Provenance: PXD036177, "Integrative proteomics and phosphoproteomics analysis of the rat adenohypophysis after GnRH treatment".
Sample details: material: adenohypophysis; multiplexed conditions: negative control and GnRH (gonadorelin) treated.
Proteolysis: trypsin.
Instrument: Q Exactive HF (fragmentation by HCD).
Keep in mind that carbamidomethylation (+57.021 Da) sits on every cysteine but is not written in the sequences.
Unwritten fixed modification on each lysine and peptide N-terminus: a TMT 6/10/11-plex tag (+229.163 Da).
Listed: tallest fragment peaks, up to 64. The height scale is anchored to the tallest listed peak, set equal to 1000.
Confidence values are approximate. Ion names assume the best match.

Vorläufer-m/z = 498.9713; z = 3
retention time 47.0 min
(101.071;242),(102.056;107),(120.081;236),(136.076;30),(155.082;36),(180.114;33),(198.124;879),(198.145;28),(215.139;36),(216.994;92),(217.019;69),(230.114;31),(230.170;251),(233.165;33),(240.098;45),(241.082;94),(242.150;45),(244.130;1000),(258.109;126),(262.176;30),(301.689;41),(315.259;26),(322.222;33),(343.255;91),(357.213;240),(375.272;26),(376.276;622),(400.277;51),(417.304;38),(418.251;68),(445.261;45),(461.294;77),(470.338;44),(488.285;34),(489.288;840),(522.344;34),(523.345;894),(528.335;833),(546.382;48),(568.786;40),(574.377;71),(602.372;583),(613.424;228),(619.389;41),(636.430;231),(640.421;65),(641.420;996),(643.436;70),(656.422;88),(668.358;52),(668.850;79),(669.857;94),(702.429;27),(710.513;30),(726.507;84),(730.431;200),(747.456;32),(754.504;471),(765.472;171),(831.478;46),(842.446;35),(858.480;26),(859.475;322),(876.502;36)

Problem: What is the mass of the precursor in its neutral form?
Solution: With 1.00728 as the proton mass, (m/z − 1.00728) × 3 = 1493.892 Da.

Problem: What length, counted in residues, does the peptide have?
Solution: It has 9 residues.

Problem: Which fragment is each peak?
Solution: 101.071 [Q immonium], 102.056 [E immonium], 120.081 [F immonium], 230.170 [cleaved tag], 262.176 [y2^2], 376.276 [y1], 418.251 [b2], 461.294 [a3], 489.288 [b3], 523.345 [y2], 574.377 [a4], 602.372 [b4], 636.430 [y3], 730.431 [b5], 747.456 [y4-18], 765.472 [y4], 831.478 [a6], 842.446 [b6-17], 859.475 [b6], 876.502 [y5-17]

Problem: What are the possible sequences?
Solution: STAIQELFK
Estimated confidence: 0.99

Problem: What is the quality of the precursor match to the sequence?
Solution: Calculated m/z: 498.9693; error: +4.1 ppm.

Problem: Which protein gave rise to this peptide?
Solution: Tubulin beta-3 chain (Tubb3, Q4QRB4), residues 371 to 379 (not unique: other genes encoding it, 8).